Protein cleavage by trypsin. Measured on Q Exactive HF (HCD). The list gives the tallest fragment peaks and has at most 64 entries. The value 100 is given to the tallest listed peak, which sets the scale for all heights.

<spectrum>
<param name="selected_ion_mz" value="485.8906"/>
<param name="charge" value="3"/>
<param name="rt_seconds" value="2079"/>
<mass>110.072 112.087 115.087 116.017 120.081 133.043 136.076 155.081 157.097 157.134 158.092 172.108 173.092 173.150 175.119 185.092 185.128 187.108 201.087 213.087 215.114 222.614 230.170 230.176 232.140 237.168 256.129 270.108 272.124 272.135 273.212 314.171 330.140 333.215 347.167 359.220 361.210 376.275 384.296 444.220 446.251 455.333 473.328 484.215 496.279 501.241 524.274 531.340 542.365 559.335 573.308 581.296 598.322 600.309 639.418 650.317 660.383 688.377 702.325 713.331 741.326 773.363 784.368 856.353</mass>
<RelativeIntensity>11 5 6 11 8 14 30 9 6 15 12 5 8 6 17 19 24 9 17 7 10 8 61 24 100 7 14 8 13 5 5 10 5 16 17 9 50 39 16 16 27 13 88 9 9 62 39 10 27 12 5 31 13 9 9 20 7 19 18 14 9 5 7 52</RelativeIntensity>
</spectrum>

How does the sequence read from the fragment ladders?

Given a precursor m/z of 485.8906 and a charge of 3+, the neutral mass equals 1454.650 Da.

y series, reading in from the C-terminus, initial value water plus a proton (19.018):
y1 175.119: +156.101 = R
y2 232.140: +57.021 = G
y3 347.167: +115.027 = D
y4 444.220: +97.053 = P
y5 501.241: +57.021 = G
y6 600.309: +99.068 = V
Intact peptide (MH+) less the final y ion: 855.35 = an unread stretch

For the b series, read from the N-terminus and start from a proton (1.007):
b1 361.210: +360.203 = M with the terminal +229.16
b2 524.274: +163.064 = Y
b3 581.296: +57.022 = G
b4 741.326: +160.030 = C(+57.02)
b5 856.353: +115.027 = D

We match the spectrum to [+229.1629]-MYGC[+57.0215]DVGPDGR, calculated mass 1454.649 Da.

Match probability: 99%
Marked peaks:
- imm(R-NH3), 112.087
- imm(C(cam)), 133.043
- imm(Y), 136.076
- int. GP, 155.081
- int. VG, 157.097
- y1-NH3+, 158.092
- y1+, 175.119
- int. PD-CO, 185.092
- int. PD, 213.087
- y2-NH3+, 215.114
- y4++, 222.614
- intact tag, 230.170
- y2+, 232.140
- int. GPD, 270.108
- int. DVG, 272.124
- y3-NH3+, 330.140
- a1+, 333.215
- y3+, 347.167
- b1+, 361.210
- y4+, 444.220
- y5-NH3+, 484.215
- a2+, 496.279
- y5+, 501.241
- b2+, 524.274
- b3+, 581.296
- y6+, 600.309
- a4+, 713.331
- b4+, 741.326
- b5+, 856.353